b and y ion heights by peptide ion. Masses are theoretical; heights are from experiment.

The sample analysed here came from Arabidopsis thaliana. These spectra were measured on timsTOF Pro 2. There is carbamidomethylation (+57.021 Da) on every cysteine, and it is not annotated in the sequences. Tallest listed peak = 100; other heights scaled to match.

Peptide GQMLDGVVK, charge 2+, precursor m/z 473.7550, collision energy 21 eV
800.397(39) = b8
761.423(100) = y7
630.382(44) = y6
545.239(4) = b5
517.298(45) = y5
402.271(46) = y4
317.128(32) = b3
246.181(51) = y2

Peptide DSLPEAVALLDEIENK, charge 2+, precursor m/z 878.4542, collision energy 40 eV
1214.663(69) = y11
1143.626(44) = y10
1044.557(24) = y9
1009.556(32) = b10
973.520(25) = y8
860.436(69) = y7
747.352(50) = y6
712.351(50) = b7
632.325(71) = y5
613.283(83) = b6
542.246(63) = b5
390.198(100) = y3

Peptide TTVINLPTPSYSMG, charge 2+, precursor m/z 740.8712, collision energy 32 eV
1066.487(30) = y10
1024.567(53) = b10
952.444(20) = y9
840.483(33) = b8
839.360(90) = y8
742.308(69) = y7
642.382(65) = b6
641.260(35) = y6
529.298(59) = b5
415.255(69) = b4
302.171(100) = b3
294.112(76) = y3

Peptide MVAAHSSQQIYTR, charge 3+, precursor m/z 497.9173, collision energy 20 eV
982.495(68) = y8
940.431(42) = b9
895.463(28) = y7
808.431(23) = y6
684.313(56) = b7
680.852(96) = y12^2+
680.373(50) = y5
631.318(70) = y11^2+
595.799(97) = y10^2+
510.249(35) = b5
470.719(100) = b9^2+
439.230(56) = y3
406.690(83) = b8^2+

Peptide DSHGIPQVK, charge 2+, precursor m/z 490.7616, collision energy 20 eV
834.410(54) = b8
735.342(55) = b7
641.398(42) = y6
510.231(96) = b5
471.293(100) = y4
397.147(68) = b4
340.125(80) = b3

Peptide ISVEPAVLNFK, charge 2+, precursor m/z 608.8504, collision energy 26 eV
1103.609(45) = y10
1016.578(100) = y9
917.509(56) = y8
788.466(83) = y7
696.393(73) = b7
691.414(46) = y6
521.308(51) = y4
429.234(59) = b4

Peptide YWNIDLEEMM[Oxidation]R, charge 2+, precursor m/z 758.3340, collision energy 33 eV
1166.518(56) = y9
1052.475(32) = y8
939.391(23) = y7
824.364(74) = y6
711.280(38) = y5
692.304(30) = b5
582.237(47) = y4
577.277(60) = b4
464.193(48) = b3
350.150(100) = b2
322.154(72) = y2

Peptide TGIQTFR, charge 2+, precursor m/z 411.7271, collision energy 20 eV
721.399(18) = y6
664.378(100) = y5
551.294(98) = y4
423.235(50) = y3
400.219(27) = b4
322.187(51) = y2

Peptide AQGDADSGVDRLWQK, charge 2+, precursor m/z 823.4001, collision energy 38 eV
1446.697(38) = y13
1371.629(48) = b13
1274.649(17) = y11
1203.612(40) = y10
1185.549(40) = b12
1088.585(27) = y9
916.364(29) = b10
730.436(100) = y5
558.215(31) = b6
372.151(52) = b4

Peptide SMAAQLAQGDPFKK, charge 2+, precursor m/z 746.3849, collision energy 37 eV
1003.557(42) = y9
890.473(58) = y8
691.377(74) = y6
673.334(71) = b7
602.297(100) = b6
519.329(78) = y4
489.213(38) = b5
361.154(98) = b4

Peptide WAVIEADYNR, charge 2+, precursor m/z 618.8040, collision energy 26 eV
1050.521(56) = y9
979.484(68) = y8
880.416(100) = y7
767.332(84) = y6
670.356(88) = b6
638.289(71) = y5
599.319(42) = b5
567.252(40) = y4
452.225(42) = y3
289.162(88) = y2

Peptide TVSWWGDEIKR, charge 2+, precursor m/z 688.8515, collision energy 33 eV
1176.580(22) = y9
1089.548(75) = y8
903.468(100) = y7
717.389(42) = y6
660.367(94) = y5
660.314(76) = b5
416.298(92) = y3

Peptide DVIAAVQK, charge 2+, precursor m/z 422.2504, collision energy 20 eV
629.398(100) = y6
569.329(20) = b6
516.314(53) = y5
445.277(42) = y4
374.240(15) = y3
275.171(46) = y2

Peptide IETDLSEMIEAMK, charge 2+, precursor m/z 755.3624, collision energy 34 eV
1267.591(100) = y11
1166.543(55) = y10
1051.516(53) = y9
938.432(76) = y8
851.400(54) = y7
788.367(55) = b7
659.325(69) = b6
591.317(60) = y5
478.233(100) = y4
459.209(78) = b4